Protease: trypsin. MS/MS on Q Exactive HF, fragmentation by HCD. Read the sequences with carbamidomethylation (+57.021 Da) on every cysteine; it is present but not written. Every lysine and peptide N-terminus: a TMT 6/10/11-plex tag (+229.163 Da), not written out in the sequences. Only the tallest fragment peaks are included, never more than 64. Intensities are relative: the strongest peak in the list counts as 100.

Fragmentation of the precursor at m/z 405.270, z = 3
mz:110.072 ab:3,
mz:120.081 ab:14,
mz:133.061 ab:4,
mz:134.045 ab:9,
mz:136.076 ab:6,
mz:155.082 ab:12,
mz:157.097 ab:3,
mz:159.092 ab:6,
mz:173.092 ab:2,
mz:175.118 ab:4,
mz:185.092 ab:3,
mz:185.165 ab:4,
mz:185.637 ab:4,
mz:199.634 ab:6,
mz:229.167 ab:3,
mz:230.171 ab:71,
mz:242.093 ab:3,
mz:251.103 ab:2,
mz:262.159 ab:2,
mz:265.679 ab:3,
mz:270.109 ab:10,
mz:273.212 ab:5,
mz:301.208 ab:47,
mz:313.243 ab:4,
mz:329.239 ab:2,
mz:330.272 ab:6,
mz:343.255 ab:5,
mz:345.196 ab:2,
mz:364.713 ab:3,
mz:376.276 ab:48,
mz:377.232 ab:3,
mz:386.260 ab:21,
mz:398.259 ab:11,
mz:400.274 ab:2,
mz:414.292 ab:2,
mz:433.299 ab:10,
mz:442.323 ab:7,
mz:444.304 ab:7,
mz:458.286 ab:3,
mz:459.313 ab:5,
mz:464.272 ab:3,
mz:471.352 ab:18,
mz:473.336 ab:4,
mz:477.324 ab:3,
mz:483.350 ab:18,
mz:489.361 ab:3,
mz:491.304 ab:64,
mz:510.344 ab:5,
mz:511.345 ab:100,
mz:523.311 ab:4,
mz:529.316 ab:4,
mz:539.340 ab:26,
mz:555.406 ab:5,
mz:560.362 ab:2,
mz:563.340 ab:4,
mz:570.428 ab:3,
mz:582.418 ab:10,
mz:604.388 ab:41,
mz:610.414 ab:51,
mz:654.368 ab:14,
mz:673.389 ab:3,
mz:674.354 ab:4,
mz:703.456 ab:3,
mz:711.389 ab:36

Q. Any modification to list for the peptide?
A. No.

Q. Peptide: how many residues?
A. Number of residues: 7.

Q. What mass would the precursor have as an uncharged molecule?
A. Taking the proton mass 1.00728 off the m/z and then multiplying by 3 gives 1212.788 Da.

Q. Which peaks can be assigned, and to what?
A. 134.045 -> y1 +D, 491.304 -> y2 +K, 604.388 -> y3 +L, 703.456 -> y4 +V, 301.208 -> b1 +A, 398.259 -> b2 +P, 511.345 -> b3 +L, 610.414 -> b4 +V, 273.212 -> a1, 483.350 -> a3, 582.418 -> a4, 471.352 -> int(LK), 230.171 -> whole tag

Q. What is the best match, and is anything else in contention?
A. APLVLKD
Match confidence: 99%

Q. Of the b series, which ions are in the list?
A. b1, b2, b3 and b4.